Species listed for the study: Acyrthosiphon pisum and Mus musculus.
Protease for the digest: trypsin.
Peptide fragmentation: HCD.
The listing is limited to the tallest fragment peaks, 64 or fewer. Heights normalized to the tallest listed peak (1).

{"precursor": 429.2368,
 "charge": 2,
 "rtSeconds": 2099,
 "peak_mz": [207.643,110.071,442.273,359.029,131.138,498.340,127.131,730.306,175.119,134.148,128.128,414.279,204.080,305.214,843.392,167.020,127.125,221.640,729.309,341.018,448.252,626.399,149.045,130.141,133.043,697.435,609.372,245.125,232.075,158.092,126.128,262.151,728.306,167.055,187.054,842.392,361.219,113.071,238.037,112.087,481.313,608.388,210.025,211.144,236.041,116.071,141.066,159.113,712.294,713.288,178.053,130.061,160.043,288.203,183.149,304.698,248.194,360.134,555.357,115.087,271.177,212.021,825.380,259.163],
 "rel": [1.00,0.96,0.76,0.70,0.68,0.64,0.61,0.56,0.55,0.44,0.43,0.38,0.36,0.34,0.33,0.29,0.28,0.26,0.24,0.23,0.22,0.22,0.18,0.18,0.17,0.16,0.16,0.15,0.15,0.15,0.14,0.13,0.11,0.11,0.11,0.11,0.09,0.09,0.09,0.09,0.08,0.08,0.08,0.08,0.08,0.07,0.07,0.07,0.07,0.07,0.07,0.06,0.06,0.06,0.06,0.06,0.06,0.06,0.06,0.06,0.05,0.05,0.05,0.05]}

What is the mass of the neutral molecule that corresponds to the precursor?
The value is 856.459 Da, the product of (m/z − 1.00728) and 2.

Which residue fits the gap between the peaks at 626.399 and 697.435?
Subtraction gives 71.036, which matches the residue mass of alanine (A) (71.037).

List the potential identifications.
C[Carbamidomethyl]AQPLIR [99%]

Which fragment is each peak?
175.12 y1, 288.20 y2, 498.34 y4, 626.40 y5, 697.44 y6, 232.08 b2, 360.13 b3, 158.09 y1-NH3, 271.18 y2-NH3, 481.31 y4-NH3, 609.37 y5-NH3, 133.04 a1, 204.08 a2, 112.09 immonium R-NH3

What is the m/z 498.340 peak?
Peak m/z 498.340 -> y4: the last 4 residues (PLIR), charge 1+.

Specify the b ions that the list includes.
b2 and b3.